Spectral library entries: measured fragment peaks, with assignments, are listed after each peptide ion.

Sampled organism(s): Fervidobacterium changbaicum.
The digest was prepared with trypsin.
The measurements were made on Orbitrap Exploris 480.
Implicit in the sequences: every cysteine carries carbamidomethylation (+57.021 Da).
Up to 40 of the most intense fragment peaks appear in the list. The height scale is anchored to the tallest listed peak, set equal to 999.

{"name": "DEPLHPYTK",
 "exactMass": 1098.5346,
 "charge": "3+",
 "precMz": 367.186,
 "ms2": [[120.081, 286], [129.066, 106], [129.102, 999, "y1-H2O"], [130.086, 287, "y1-NH3"], [136.075, 336, "imm. Y"], [143.118, 457], [147.113, 376, "y1"], [157.061, 90], [159.113, 191], [166.062, 87], [171.113, 122], [172.061, 90], [175.119, 252], [181.061, 585], [183.149, 495], [197.128, 171], [199.071, 206], [200.140, 115], [217.082, 786, "a2"], [226.532, 155], [226.564, 363], [235.119, 127], [245.077, 200, "b2"], [248.160, 227, "y2"], [251.151, 199], [254.643, 186, "y4²⁺"], [274.187, 213], [323.173, 234, "y5²⁺"], [348.203, 231, "internal PLH"], [379.715, 99, "y6²⁺"], [411.223, 195, "y3"], [428.241, 224, "y7²⁺"], [451.197, 125], [500.284, 216], [508.277, 544, "y4"], [564.282, 135], [627.325, 111, "y5-H2O"], [645.334, 128, "y5"], [673.397, 101], [685.378, 119]]}
Confidence: 0.99

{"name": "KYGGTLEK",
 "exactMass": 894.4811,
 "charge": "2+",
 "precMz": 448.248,
 "ms2": [[120.081, 45], [129.102, 999, "y1-H2O"], [130.087, 230, "y1-NH3"], [136.075, 230, "imm. Y"], [147.113, 289, "y1"], [149.023, 38], [149.046, 35], [171.150, 118], [175.119, 89], [179.050, 33], [199.143, 36], [215.139, 40, "internal TL"], [226.528, 33], [226.553, 421], [240.136, 40], [245.124, 32, "b5-H2O²⁺"], [247.143, 74], [258.148, 137, "y2-H2O"], [274.156, 44, "y5²⁺"], [276.155, 87, "y2"], [278.115, 33, "internal YGG"], [292.166, 38, "b2"], [329.185, 41, "internal GGTL"], [343.019, 44], [344.016, 64], [360.030, 77], [361.026, 184], [361.155, 43], [362.028, 260], [430.228, 51], [439.736, 78, "precursor-NH3²⁺"], [440.228, 42], [464.254, 57], [547.308, 44, "y5"], [583.250, 36], [604.332, 323, "y6"], [641.263, 44], [749.389, 45, "b7"], [763.381, 33], [767.392, 456, "y7"]]}
Confidence: 0.99

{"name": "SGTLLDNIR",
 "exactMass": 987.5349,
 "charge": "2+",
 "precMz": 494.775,
 "ms2": [[120.081, 999], [129.102, 465], [130.086, 102], [136.075, 273], [143.119, 112], [145.061, 127, "b2"], [147.113, 194], [157.134, 105], [158.092, 122, "y1-NH3"], [159.113, 185], [169.134, 95], [173.129, 153], [175.119, 347, "y1"], [187.107, 95], [187.143, 172], [200.103, 110], [215.140, 128], [226.537, 401], [226.569, 339], [228.098, 117, "b3-H2O"], [244.108, 379], [246.110, 285, "b3"], [301.128, 127], [313.188, 210], [319.172, 96], [367.203, 91], [386.220, 177], [402.246, 259, "y3"], [446.262, 137], [466.751, 208], [489.281, 365], [517.273, 473, "y4"], [558.294, 165], [576.310, 448], [630.355, 864, "y5"], [728.404, 232], [743.437, 304, "y6"], [746.411, 294], [888.506, 235], [889.524, 113]]}
Confidence: 0.99

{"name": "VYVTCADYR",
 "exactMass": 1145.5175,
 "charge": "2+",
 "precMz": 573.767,
 "ms2": [[129.102, 365], [130.087, 106], [136.076, 403, "imm. Y"], [147.113, 317], [173.129, 756], [175.119, 74, "y1"], [200.139, 58], [201.031, 100], [201.124, 158], [226.118, 91], [226.541, 213], [226.575, 62], [235.144, 378, "a2"], [244.130, 102], [260.197, 137], [261.121, 106], [263.139, 181, "b2"], [276.103, 101], [298.084, 253], [314.116, 62], [338.182, 220, "y2"], [374.239, 86], [396.190, 367], [414.200, 999], [438.078, 233], [439.231, 83], [456.254, 60], [467.180, 103], [472.773, 62], [483.222, 295], [530.237, 81], [557.204, 68], [684.279, 94, "y5"], [701.421, 177], [785.322, 302, "y6"], [829.517, 74], [884.393, 279, "y7"], [944.542, 218], [955.486, 54], [1047.450, 69, "y8"]]}
Confidence: 0.99

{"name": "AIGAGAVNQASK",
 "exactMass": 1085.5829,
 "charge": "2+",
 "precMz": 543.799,
 "ms2": [[124.039, 58], [129.066, 54, "internal GA"], [129.102, 216, "y1-H2O"], [130.086, 33, "y1-NH3"], [143.118, 84, "internal IG-CO"], [147.113, 95, "y1"], [157.133, 999, "a2"], [171.113, 165, "internal IG"], [175.119, 36], [185.128, 277, "b2"], [186.087, 43, "internal GAG"], [226.119, 75], [226.546, 102], [228.134, 81, "internal GAV"], [234.145, 37, "y2"], [242.149, 253, "b3"], [243.114, 42], [243.149, 45], [244.129, 87], [257.124, 83, "internal GAGA"], [261.156, 346], [284.197, 106], [285.190, 42], [305.182, 50, "y3"], [357.213, 33], [374.239, 233], [398.240, 37], [433.238, 45, "y4"], [513.267, 38], [530.256, 43, "y5-NH3"], [531.265, 56], [547.283, 177, "y5"], [646.351, 156, "y6"], [717.388, 74, "y7"], [774.409, 316, "y8"], [820.390, 54], [845.450, 83, "y9"], [884.399, 41], [885.450, 45, "y10-NH3"], [902.467, 636, "y10"]]}
Confidence: 0.99